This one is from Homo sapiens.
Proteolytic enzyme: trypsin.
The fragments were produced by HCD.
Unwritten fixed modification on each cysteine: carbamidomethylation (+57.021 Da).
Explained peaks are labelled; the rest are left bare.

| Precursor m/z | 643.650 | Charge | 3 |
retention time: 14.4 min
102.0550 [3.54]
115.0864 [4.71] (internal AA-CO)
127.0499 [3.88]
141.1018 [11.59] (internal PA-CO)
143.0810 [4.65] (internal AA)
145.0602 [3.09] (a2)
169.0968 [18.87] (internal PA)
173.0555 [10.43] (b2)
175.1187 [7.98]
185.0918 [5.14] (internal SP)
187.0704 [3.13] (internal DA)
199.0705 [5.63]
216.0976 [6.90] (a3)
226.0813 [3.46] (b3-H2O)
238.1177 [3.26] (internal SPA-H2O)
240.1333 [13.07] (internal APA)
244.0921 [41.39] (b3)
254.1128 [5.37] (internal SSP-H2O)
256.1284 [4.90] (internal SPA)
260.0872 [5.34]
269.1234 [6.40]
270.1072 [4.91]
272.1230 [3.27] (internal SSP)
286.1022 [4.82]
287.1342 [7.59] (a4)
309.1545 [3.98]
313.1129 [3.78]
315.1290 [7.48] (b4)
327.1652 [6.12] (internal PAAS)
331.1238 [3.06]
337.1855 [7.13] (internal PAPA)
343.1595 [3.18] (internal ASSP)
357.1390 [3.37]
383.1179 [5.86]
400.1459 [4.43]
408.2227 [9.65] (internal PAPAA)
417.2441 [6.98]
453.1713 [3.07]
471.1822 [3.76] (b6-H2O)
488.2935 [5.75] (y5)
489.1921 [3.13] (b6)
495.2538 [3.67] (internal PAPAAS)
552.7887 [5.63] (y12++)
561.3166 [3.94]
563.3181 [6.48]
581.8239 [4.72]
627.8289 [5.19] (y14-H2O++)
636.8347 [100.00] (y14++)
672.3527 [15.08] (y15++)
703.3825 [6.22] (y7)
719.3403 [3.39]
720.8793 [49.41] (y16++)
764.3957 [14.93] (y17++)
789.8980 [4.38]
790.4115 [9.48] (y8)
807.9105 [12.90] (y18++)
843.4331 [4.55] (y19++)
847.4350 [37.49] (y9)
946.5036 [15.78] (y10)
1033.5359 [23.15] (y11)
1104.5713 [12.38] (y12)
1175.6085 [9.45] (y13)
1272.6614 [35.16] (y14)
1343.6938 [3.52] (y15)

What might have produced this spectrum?
GDAASSPAPAASVGSSQGGARK
Confidence in the match: 99%

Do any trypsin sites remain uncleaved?
Yes; the enzyme missed 1, after R21.